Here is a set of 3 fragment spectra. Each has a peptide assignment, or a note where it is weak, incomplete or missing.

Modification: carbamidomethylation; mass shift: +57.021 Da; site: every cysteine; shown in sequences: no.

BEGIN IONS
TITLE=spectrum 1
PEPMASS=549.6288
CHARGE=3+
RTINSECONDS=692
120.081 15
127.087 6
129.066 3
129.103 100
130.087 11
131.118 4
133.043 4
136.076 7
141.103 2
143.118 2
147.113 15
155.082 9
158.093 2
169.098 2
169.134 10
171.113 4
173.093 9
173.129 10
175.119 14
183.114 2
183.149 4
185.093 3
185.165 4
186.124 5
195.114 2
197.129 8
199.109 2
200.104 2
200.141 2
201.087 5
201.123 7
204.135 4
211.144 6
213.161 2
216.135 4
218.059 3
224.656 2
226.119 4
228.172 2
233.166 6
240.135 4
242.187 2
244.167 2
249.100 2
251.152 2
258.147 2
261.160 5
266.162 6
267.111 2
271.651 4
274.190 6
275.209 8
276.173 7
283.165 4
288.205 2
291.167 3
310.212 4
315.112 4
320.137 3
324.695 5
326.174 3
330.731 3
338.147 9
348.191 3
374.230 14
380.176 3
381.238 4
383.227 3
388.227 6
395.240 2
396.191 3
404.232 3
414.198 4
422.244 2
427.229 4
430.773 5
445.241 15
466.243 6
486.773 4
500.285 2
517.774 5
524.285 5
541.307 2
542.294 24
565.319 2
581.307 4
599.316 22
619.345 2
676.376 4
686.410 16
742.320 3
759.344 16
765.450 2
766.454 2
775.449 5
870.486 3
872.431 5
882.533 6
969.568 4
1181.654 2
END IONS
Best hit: AEHKPLVLCGPPGSGK
Confidence in the match: secure
Alternative assignments: -
Monoisotopic mass: 1645.8610 Da
Share of listed intensity explained: 50%
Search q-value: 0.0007
Neutral mass: 1645.865 Da
Order not fixed by the main ion series: A1-E2, P5-L6
Assignments:
* 129.103 = y1-H2O
* 130.087 = y1-NH3
* 133.043 = imm C(cam)
* 147.113 = y1
* 173.093 = a2
* 186.124 = y2-H2O
* 201.087 = b2
* 204.135 = y2
* 271.651 = y6++
* 291.167 = y3
* 310.212 = internal PLV
* 315.112 = internal CGP
* 320.137 = b3-H2O
* 338.147 = b3
* 348.191 = y4
* 380.176 = y8++
* 388.227 = b7++
* 396.191 = internal PPGSG
* 427.229 = y5-H2O
* 445.241 = y5
* 466.243 = b4
* 524.285 = y6-H2O
* 542.294 = y6
* 581.307 = y7-H2O
* 599.316 = y7
* 676.376 = b6
* 742.320 = y8-NH3
* 759.344 = y8
* 775.449 = b7
* 872.431 = y9

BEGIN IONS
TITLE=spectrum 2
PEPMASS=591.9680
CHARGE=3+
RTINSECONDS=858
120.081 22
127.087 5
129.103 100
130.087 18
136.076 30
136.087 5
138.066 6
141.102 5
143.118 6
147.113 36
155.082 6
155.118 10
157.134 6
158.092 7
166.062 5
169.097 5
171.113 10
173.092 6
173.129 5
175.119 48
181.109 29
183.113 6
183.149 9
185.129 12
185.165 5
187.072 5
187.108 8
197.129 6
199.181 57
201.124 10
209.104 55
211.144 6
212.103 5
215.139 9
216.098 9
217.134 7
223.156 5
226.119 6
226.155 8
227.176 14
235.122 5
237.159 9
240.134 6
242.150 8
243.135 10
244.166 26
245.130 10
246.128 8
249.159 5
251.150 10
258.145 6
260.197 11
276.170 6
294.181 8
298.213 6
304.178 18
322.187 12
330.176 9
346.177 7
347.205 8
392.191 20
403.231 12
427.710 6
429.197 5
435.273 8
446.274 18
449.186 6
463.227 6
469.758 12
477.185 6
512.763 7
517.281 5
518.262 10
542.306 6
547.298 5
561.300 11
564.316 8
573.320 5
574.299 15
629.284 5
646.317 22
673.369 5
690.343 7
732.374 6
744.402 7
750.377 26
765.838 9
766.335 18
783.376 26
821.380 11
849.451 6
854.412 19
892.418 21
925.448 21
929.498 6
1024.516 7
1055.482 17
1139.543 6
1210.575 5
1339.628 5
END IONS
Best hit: HALLEADVAAHQDRID
Confidence in the match: secure
Alternative assignments: -
Monoisotopic mass: 1772.8806 Da
Share of listed intensity explained: 30%
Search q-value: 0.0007
Neutral mass: 1772.882 Da
Order not fixed by the main ion series: H1-A2, R14-D16
Assignments:
* 181.109 = a2
* 209.104 = b2
* 242.150 = internal VAA
* 298.213 = internal ALL
* 304.178 = b3-H2O
* 322.187 = b3
* 392.191 = y6++
* 403.231 = y3
* 427.710 = y7++
* 429.197 = internal LEAD
* 435.273 = b4
* 463.227 = y8++
* 512.763 = y9++
* 518.262 = y4
* 564.316 = b5
* 629.284 = y5-NH3
* 646.317 = y5
* 732.374 = b7-H2O
* 750.377 = b7
* 783.376 = y6
* 849.451 = b8
* 854.412 = y7
* 925.448 = y8
* 1024.516 = y9
* 1139.543 = y10
* 1210.575 = y11
* 1339.628 = y12

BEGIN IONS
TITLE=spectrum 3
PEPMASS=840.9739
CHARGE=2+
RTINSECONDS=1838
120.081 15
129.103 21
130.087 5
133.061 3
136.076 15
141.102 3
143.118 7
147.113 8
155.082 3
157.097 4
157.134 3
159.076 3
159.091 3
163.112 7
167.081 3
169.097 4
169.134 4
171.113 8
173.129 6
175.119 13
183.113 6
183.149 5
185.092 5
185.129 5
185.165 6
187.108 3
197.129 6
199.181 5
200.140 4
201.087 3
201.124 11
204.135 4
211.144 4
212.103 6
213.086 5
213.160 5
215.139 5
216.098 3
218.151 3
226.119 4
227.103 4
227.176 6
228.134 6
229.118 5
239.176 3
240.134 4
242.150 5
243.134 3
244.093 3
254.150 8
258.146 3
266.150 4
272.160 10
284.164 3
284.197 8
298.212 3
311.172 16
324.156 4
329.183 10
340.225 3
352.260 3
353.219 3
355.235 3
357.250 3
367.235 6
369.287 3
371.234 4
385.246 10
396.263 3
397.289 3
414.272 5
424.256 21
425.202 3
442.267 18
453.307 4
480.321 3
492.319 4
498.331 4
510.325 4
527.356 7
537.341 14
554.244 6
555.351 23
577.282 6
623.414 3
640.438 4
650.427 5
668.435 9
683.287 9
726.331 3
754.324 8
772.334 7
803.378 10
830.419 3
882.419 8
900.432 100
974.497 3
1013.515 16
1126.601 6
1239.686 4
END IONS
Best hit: not identified
Neutral mass: 1679.933 Da

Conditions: The sample material stems from Homo sapiens. The study sought proteins binding plasminogen activator inhibitor-1 (PAI-1, SERPINE1) in human pancreatic ductal adenocarcinoma cells. Flag-tagged PAI-1 was immunoprecipitated from Panc-1 cells, separated by gel with silver staining, and analysed by LC-MS/MS; EGFR emerged as a candidate binding partner. Recorded for this sample: strain: Panc-1; material: pancreatic ductal adenocarcinoma cells; treatment: pull-down with bait Flag-PAI-1; extract: anti-Flag immunoprecipitate. Digestion was done with trypsin. Measured on Q Exactive Plus (HCD).